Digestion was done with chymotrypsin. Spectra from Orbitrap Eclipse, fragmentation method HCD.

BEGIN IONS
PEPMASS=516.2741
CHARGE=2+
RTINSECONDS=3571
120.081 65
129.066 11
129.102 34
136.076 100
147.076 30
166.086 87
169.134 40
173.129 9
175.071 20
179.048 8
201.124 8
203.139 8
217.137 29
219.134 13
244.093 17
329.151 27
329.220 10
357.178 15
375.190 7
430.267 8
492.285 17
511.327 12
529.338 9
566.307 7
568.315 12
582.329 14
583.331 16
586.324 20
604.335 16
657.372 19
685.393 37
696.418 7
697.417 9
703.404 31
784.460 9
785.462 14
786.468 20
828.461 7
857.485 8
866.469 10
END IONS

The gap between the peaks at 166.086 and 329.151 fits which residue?
The match is tyrosine (Y): gap 163.065, residue mass 163.063.

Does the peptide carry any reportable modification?
No, none to report.

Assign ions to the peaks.
120.081	immonium F
136.076	immonium Y
147.076	a2
166.086	y1
173.129	int SI-CO
175.071	b2
201.124	int SI
244.093	b3-H2O
329.151	y2
329.220	int SIK
357.178	b4-H2O
375.190	b4
430.267	int SIKT
492.285	int KTVY
586.324	b6-H2O
604.335	b6
657.372	y5
685.393	b7-H2O
703.404	b7
857.485	y7
866.469	b8

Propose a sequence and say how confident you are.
{"SSSIKTVYF": "99%"}

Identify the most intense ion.
It is immonium Y at m/z 136.076: the immonium ion of tyrosine.